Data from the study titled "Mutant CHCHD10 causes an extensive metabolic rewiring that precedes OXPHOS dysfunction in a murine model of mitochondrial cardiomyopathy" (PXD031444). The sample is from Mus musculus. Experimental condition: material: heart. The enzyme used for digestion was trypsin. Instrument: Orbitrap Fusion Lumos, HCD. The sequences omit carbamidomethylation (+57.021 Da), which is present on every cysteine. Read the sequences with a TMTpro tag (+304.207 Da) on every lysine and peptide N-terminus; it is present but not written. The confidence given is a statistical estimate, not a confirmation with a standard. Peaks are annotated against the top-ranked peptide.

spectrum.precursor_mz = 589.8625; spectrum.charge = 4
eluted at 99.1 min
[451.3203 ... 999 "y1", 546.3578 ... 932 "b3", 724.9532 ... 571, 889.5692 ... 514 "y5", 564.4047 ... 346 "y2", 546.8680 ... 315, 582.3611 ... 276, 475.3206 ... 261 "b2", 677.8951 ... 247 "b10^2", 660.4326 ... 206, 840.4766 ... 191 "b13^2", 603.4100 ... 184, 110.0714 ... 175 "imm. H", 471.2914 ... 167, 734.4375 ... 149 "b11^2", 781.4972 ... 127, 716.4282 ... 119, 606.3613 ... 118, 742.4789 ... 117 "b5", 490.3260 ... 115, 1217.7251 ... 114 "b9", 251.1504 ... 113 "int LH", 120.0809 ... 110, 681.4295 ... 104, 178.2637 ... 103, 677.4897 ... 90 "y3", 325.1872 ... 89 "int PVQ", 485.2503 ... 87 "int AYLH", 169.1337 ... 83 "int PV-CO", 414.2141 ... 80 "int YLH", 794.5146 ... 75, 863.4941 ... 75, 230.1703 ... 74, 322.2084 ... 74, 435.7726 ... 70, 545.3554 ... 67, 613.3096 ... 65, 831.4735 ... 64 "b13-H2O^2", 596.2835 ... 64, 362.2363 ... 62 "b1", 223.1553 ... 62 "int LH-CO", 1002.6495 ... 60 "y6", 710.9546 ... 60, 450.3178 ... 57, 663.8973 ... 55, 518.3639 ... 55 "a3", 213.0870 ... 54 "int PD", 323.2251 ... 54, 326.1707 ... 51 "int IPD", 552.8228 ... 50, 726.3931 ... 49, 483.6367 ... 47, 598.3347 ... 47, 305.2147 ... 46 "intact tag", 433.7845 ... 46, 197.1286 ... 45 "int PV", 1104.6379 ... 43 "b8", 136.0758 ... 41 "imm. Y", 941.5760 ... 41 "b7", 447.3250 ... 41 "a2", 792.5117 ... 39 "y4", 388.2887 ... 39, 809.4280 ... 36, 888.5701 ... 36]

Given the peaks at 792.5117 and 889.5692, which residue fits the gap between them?
It works out to 97.0575, which fits proline (P) (residue mass 97.0528).

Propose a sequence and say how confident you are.
* GLAPVQAYLHIPDIIK (prob. 99%)

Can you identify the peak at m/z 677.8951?
Ion: b10^2. m/z: 677.8951. Corresponds to the first 10 residues (GLAPVQAYLH), charge 2+.